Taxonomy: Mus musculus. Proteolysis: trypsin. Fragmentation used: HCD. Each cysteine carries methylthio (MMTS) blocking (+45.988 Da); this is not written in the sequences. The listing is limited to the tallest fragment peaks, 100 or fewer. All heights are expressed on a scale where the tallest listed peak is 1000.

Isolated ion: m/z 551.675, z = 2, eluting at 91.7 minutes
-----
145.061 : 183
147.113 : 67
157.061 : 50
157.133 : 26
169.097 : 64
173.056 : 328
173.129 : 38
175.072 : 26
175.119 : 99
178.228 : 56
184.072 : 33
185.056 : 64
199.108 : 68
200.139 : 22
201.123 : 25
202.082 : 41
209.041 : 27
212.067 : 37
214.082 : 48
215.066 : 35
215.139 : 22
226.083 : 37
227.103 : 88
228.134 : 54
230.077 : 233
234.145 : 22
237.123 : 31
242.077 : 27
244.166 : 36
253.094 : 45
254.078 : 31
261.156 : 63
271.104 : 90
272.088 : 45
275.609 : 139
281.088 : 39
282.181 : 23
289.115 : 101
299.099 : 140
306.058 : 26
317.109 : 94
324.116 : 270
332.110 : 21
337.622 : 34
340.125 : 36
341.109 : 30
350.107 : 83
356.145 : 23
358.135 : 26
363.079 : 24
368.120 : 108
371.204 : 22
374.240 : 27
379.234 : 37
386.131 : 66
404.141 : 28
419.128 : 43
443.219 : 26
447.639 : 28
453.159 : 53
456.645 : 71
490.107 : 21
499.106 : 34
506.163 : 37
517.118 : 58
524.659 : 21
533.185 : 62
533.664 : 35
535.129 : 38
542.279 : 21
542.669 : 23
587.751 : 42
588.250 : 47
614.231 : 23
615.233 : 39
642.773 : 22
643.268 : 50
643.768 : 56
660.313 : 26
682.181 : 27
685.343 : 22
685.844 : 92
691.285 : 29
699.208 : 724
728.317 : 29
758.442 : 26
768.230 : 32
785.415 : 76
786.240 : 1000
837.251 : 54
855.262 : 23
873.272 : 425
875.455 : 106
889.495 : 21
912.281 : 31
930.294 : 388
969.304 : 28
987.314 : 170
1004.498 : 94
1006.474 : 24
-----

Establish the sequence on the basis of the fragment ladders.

Precursor neutral mass is 1101.335 Da (m/z 551.675, charge state 2+).

With water plus a proton (19.018) as the starting point, the y ladder from the C-terminus reads:
y1 175.119: +156.101 = R
y2 324.116: +148.997 = C(+45.99)
y3 453.159: +129.043 = E
y5 699.208: +246.049 = a gap that fits C(+45.99) + P, or D + M (order open)
y6 786.240: +87.032 = S
y7 873.272: +87.032 = S
y8 930.294: +57.022 = G
y9 987.314: +57.020 = G
Intact peptide (MH+) less the final y ion: 115.03 = perhaps D

Series: b; read from: N-terminus; start: a proton (1.007):
b2 173.056: +172.049 = a gap that fits D + G (order open)
b3 230.077: +57.021 = G
b4 317.109: +87.032 = S
b5 404.141: +87.032 = S

Result: {115.03}GGSS{246.049}ECR, incomplete where a mass is shown.

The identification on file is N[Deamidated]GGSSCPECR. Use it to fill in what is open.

- N[Deamidated]: calculated 115.027, observed 115.03
- C[Methylthio]P: calculated 246.050, observed 246.049
Its calculated mass is 1101.335 Da, and the precursor gives 1101.335.

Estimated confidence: 99%
Peak annotations: 175.119: y1, 324.116: y2, 453.159: y3, 699.208: y5, 350.107: y5++, 786.240: y6, 873.272: y7, 930.294: y8, 987.314: y9, 173.056: b2, 230.077: b3, 317.109: b4, 404.141: b5, 533.185: y4-NH3, 682.181: y5-NH3, 768.230: y6-H2O, 855.262: y7-H2O, 912.281: y8-H2O, 456.645: y8-H2O++, 969.304: y9-H2O, 212.067: b3-H2O, 299.099: b4-H2O, 386.131: b5-H2O, 535.129: b6-H2O, 145.061: a2, 202.082: a3, 289.115: a4, 542.669: parent-H2O++, 157.061: SS-H2O internal, 175.072: SS internal, 199.108: PE-CO internal, 227.103: PE internal